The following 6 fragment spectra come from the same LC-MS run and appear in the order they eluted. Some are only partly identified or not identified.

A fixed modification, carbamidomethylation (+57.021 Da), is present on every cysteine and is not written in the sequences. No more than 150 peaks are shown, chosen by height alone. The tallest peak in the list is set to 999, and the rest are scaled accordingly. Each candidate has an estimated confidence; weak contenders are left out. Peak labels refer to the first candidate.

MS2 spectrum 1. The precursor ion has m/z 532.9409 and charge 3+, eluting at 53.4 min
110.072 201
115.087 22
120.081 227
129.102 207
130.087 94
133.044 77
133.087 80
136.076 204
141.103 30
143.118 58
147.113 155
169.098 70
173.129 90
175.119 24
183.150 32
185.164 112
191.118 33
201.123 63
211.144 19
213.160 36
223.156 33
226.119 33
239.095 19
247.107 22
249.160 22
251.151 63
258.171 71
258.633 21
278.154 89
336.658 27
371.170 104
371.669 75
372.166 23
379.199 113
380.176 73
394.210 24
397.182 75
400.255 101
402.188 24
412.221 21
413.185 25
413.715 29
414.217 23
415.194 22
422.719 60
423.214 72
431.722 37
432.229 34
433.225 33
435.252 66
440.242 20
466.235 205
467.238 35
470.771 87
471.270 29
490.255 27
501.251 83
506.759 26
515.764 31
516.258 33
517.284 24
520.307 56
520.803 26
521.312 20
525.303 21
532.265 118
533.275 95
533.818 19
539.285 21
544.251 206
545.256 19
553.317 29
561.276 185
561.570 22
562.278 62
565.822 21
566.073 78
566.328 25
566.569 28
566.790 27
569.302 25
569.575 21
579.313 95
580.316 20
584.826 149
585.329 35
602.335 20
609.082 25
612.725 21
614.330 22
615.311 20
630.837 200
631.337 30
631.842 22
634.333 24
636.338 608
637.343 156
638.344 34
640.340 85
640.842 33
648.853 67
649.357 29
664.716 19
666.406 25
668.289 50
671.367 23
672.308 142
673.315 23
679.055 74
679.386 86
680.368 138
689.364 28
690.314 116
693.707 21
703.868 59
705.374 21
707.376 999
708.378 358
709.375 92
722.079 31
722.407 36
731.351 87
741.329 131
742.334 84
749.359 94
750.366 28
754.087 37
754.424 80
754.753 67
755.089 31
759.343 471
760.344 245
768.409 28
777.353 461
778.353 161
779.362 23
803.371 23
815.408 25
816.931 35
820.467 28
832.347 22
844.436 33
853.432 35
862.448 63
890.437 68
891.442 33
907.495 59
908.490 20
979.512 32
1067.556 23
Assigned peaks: 120.081 is imm F | 129.102 is y1-18 | 130.087 is y1-17 | 147.113 is y1 | 173.129 is internal SI-28 | 201.123 is internal SI | 278.154 is y2 | 336.658 is b5-18^2 | 379.199 is y3 | 380.176 is b6-18^2 | 397.182 is b3-18 | 415.194 is b3 | 466.235 is y4 | 467.238 is y4 M+1 | 544.251 is b4-18 | 545.256 is b4-18 M+1 | 561.276 is internal ERFQ | 562.278 is internal ERFQ M+1 | 579.313 is y5 | 580.316 is y5 M+1 | 636.338 is y6 | 637.343 is y6 M+1 | 638.344 is y6 M+2 | 672.308 is b5-18 | 673.315 is b5-18 M+1 | 689.364 is y7-18 | 690.314 is b5 | 707.376 is y7 | 708.378 is y7 M+1 | 709.375 is y7 M+2 | 749.359 is a6 | 750.366 is a6 M+1 | 759.343 is b6-18 | 760.344 is b6-18 M+1 | 777.353 is b6 | 778.353 is b6 M+1 | 779.362 is b6 M+2 | 820.467 is y8 | 862.448 is a7 | 890.437 is b7 | 891.442 is b7 M+1 | 907.495 is y9 | 908.490 is y9 M+1
Suggested sequence: EERFQSIAGLSTMK
Estimated confidence: very strong, 99%
Modifications: none
Bond coverage: 10 of 13

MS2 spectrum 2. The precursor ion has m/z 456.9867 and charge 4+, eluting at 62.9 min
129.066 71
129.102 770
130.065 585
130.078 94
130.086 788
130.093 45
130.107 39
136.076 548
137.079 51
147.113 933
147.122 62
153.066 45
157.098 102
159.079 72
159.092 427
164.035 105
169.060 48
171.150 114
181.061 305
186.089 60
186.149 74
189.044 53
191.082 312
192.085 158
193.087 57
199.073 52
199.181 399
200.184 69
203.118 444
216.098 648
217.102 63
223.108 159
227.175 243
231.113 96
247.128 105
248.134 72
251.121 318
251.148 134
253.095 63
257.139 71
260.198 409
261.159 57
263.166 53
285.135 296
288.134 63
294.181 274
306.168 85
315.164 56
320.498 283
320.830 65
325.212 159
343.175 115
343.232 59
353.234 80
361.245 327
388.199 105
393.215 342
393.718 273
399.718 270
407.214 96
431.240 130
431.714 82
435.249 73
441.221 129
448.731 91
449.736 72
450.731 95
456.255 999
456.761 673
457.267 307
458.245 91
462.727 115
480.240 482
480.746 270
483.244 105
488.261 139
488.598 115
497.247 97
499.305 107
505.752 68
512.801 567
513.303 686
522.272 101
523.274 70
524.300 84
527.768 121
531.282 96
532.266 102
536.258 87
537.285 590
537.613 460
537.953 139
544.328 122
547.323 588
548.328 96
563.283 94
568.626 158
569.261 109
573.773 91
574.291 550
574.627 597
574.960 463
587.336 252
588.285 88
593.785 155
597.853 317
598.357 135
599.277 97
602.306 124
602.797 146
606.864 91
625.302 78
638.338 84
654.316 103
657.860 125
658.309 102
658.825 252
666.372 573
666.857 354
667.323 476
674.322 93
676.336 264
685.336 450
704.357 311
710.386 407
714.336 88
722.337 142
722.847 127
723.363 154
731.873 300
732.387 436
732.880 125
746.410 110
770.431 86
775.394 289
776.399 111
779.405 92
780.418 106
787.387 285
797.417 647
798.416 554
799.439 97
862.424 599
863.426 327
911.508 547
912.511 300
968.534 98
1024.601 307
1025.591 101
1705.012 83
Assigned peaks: 129.102 is y1-18 | 130.086 is y1-17 | 136.076 is imm Y | 137.079 is imm Y M+1 | 147.113 is y1 | 159.092 is imm W | 199.073 is b2-17 | 216.098 is b2 | 217.102 is b2 M+1 | 260.198 is y2 | 343.232 is y3-18 | 361.245 is y3 | 488.261 is y11^3 | 488.598 is y11^3 M+1 | 505.752 is b8-18^2 | 537.285 is y12^3 | 547.323 is y4 | 548.328 is y4 M+1 | 657.860 is y10-17^2 | 666.372 is y10^2 | 710.386 is y5 | 723.363 is y11-17^2 | 779.405 is y6-18 | 797.417 is y6 | 798.416 is y6 M+1
Suggested sequence: SQFMQRLHSYWTLK
Estimated confidence: very strong, 99%
Modifications: none
Bond coverage: 9 of 13

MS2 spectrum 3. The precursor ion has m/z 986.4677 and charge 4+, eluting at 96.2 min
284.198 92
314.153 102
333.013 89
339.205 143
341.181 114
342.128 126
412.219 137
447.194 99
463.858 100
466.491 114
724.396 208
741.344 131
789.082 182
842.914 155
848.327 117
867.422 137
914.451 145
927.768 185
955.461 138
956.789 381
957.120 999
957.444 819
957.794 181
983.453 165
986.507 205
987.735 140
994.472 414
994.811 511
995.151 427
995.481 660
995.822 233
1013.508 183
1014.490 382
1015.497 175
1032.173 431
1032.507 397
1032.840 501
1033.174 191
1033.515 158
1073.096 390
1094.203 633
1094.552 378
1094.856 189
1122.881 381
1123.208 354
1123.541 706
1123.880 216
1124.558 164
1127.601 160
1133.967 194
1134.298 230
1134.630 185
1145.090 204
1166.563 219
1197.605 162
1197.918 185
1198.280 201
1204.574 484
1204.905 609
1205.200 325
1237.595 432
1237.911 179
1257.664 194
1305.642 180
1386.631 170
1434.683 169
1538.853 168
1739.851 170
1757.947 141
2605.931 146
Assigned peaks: 314.153 is b3-18 | 447.194 is b4 | 724.396 is y13-18^2 | 927.768 is y24^3 | 956.789 is y25^3 | 957.120 is y25^3 M+1 | 994.472 is y26^3 | 994.811 is y26^3 M+1 | 995.151 is y26^3 M+2 | 995.481 is y26^3 M+3 | 1032.173 is y27^3 | 1032.507 is y27^3 M+1 | 1032.840 is y27^3 M+2 | 1033.174 is y27^3 M+3 | 1122.881 is y30^3 | 1123.208 is y30^3 M+1 | 1123.541 is y30^3 M+2 | 1123.880 is y30^3 M+3 | 1434.683 is y25^2 | 1739.851 is y31-17^2
Suggested sequence: MTVDESGQLISCSMDDTVRYTSLMLRDYSGQGVVK via the M+1 peak
Estimated confidence: weak, 60%

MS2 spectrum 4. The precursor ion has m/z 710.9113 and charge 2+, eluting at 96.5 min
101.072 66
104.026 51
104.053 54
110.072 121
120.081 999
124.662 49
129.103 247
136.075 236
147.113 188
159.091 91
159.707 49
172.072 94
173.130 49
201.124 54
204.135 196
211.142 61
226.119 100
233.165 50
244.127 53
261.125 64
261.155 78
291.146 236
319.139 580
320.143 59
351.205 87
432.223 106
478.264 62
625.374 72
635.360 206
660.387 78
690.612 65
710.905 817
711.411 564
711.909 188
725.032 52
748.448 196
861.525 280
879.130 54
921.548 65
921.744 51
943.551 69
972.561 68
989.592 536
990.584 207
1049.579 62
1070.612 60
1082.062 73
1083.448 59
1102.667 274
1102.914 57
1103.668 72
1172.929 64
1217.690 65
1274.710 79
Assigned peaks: 101.072 is imm Q | 120.081 is imm F | 129.103 is y1-18 | 147.113 is y1 | 172.072 is b2 | 204.135 is y2 | 291.146 is a3 | 319.139 is b3 | 320.143 is b3 M+1 | 351.205 is y3 | 432.223 is b4 | 625.374 is y10^2 | 635.360 is y5 | 710.905 is p^2 | 711.411 is p^2 M+1 | 711.909 is p^2 M+2 | 748.448 is y6 | 861.525 is y7 | 972.561 is y8-17 | 989.592 is y8 | 1070.612 is b9 | 1102.667 is y9 | 1103.668 is y9 M+1 | 1217.690 is b10 | 1274.710 is b11
Suggested sequence: (carb)-GAFIQLLRQFGK
Estimated confidence: very strong, 99%
Modifications: carbamylation on the N-terminus
Bond coverage: 9 of 11

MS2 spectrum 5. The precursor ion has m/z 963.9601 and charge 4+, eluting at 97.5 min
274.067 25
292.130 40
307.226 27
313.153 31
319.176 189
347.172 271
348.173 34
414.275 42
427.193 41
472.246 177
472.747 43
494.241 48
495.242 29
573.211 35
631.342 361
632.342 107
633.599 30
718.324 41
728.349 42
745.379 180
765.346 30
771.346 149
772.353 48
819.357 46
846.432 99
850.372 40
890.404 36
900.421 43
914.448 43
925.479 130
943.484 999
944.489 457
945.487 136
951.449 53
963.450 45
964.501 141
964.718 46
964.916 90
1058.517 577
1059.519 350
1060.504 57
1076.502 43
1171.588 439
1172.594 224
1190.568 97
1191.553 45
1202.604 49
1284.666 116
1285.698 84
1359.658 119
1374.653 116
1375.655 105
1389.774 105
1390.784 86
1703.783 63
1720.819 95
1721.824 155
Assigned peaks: 292.130 is internal QY | 313.153 is internal TPN | 319.176 is a3 | 347.172 is b3 | 348.173 is b3 M+1 | 427.193 is internal PNSQ | 472.246 is y10^2 | 472.747 is y10^2 M+1 | 494.241 is b4 | 495.242 is b4 M+1 | 631.342 is y7 | 632.342 is y7 M+1 | 728.349 is y8-17 | 745.379 is y8 | 771.346 is b6 | 772.353 is b6 M+1 | 846.432 is y9 | 900.421 is b15-18^2 | 925.479 is y10-18 | 943.484 is y10 | 944.489 is y10 M+1 | 945.487 is y10 M+2 | 1058.517 is y11 | 1059.519 is y11 M+1 | 1171.588 is y12 | 1172.594 is y12 M+1 | 1190.568 is y22-17^2 | 1202.604 is y32^3 | 1284.666 is y13 | 1359.658 is b11 | 1703.783 is b29^2 | 1720.819 is b14 | 1721.824 is b14 M+1
Suggested sequence: (carb)-FGVFNYSPFRTPYTPNSQYQMLLDPTNPSAGTAK
Estimated confidence: strong, 90%
Modifications: carbamylation on the N-terminus
Bond coverage: 14 of 33

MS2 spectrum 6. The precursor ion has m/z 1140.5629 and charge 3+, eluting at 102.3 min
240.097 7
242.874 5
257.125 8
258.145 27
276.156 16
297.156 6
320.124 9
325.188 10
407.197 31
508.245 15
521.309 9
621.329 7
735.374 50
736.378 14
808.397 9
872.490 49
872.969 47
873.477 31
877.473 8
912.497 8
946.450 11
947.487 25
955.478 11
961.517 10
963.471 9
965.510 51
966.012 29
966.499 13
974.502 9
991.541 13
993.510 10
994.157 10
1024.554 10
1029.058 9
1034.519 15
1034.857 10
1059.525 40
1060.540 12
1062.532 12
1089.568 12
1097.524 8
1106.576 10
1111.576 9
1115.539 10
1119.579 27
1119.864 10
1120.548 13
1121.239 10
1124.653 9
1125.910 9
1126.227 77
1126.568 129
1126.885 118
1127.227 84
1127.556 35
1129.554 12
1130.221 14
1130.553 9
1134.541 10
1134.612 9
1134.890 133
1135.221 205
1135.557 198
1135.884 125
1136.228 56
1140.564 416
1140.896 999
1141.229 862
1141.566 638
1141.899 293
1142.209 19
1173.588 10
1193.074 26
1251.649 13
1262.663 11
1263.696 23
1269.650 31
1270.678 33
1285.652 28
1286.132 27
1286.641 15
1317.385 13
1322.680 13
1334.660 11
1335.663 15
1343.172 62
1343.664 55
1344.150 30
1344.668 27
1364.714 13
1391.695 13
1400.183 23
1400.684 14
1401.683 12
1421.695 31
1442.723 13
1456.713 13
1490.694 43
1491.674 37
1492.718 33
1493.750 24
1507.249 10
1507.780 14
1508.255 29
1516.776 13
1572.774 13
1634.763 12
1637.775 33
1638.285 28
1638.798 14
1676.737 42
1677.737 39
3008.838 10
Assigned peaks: 258.145 is y2-18 | 276.156 is y2 | 320.124 is b2 | 407.197 is y3 | 508.245 is y4 | 621.329 is y5 | 735.374 is y6 | 736.378 is y6 M+1 | 946.450 is y8-17 | 965.510 is y17^2 | 966.012 is y17^2 M+1 | 1115.539 is b19^2 | 1134.890 is p-17^3 | 1135.221 is p-17^3 M+1 | 1135.557 is p-17^3 M+2 | 1135.884 is p-17^3 M+3 | 1140.564 is p^3 | 1140.896 is p^3 M+1 | 1141.229 is p^3 M+2 | 1141.566 is p^3 M+3 | 1173.588 is y10-17 | 1285.652 is b22^2 | 1334.660 is b23-17^2 | 1343.172 is b23^2 | 1343.664 is b23^2 M+1 | 1400.183 is b24^2 | 1400.684 is b24^2 M+1 | 1456.713 is b25^2 | 1507.249 is b26^2 | 1572.774 is b27^2 | 1676.737 is b14 | 1677.737 is b14 M+1
Suggested sequence: (carb)-FEMEQNLRQGVDADINGLRQVLDNLTMEK
Estimated confidence: strong, 90%
Modifications: carbamylation on the N-terminus
Bond coverage: 10 of 28

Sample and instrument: Organism: Homo sapiens. Sample details: strain: U2OS; treatment: hydroxyurea; time: 2 h; extract: His10-SUMO-2 conjugate purification (denaturing). The digesting enzyme was trypsin. Fragmentation was carried out by HCD.